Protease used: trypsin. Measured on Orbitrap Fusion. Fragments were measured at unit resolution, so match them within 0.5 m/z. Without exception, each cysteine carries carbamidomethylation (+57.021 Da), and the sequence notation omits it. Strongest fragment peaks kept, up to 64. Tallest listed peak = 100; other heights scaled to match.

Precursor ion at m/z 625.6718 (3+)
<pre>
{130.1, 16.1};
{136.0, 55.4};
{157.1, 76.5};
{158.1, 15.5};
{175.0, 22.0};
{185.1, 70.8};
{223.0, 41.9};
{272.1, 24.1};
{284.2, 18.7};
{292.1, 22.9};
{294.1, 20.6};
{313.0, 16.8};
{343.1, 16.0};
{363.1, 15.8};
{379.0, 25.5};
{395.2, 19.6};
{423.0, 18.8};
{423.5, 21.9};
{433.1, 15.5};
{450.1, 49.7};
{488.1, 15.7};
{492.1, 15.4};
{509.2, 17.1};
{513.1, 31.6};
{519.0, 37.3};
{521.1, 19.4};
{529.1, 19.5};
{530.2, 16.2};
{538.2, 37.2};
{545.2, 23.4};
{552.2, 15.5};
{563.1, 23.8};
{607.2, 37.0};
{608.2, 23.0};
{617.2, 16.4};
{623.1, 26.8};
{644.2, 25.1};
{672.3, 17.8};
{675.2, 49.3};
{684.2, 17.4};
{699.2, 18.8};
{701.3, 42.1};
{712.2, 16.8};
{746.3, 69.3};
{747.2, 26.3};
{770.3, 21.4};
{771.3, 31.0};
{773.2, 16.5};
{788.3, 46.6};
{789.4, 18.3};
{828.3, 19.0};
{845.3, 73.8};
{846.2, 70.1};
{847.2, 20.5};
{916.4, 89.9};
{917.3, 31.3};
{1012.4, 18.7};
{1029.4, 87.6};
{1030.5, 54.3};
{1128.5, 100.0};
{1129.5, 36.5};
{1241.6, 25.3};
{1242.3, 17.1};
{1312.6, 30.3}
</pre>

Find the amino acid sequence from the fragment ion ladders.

The precursor appears at m/z 625.6718 with charge 3+; its neutral mass is 1873.994 Da.

Take water plus a proton (19.018) as the start and read the y series from the C-terminus:
y2 294.1: +275.1 = a gap, perhaps C(+57.02) + D, or F + K/Q, or K/Q + M(+15.99)
y3 423.0: +128.9 = E
y4 538.2: +115.2 = D
y5 675.2: +137.0 = H
y6 746.3: +71.1 = A
y7 845.3: +99.0 = V
y8 916.4: +71.1 = A
y9 1029.4: +113.0 = L/I
y10 1128.5: +99.1 = V
y11 1241.6: +113.1 = L/I
y12 1312.6: +71.0 = A
What is left from the last y ion to MH+: 562.4 = a gap that this step does not resolve

In the b series, reading runs from the N-terminus and begins at a proton (1.007):
b2 185.1: +184.1 = a gap, perhaps A + L/I, or P + S
b3 272.1: +87.0 = S
b5 563.1: +291.0 = a gap, perhaps C(+57.02) + M, or K/Q + Y

Sequence with mass gaps: (184.1 Da)S(291.0 Da)ALVLAVAHDE(275.1 Da). Each L may be isoleucine.

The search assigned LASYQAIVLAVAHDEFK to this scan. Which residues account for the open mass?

184.1 Da is LA, whose residues add up to 184.121.
291.0 Da is YQ, whose residues add up to 291.122.
275.1 Da is FK, whose residues add up to 275.163.
Whole peptide: calculated 1873.994 Da, measured 1873.994.

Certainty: 0.99
Explained peaks:
  130.1 y1-NH3
  136.0 Y immonium
  157.1 a2
  185.1 b2
  272.1 b3
  294.1 y2
  423.0 y3
  423.5 b8++ or y7++
  521.1 y4-NH3
  538.2 y4
  545.2 b5-H2O
  563.1 b5
  617.2 b6-NH3
  675.2 y5
  746.3 y6
  828.3 y7-NH3 or b8-H2O
  845.3 y7
  916.4 y8
  917.3 y8 isotope
  1012.4 y9-NH3 or b10-H2O
  1029.4 y9
  1128.5 y10
  1129.5 y10 isotope
  1241.6 y11
  1312.6 y12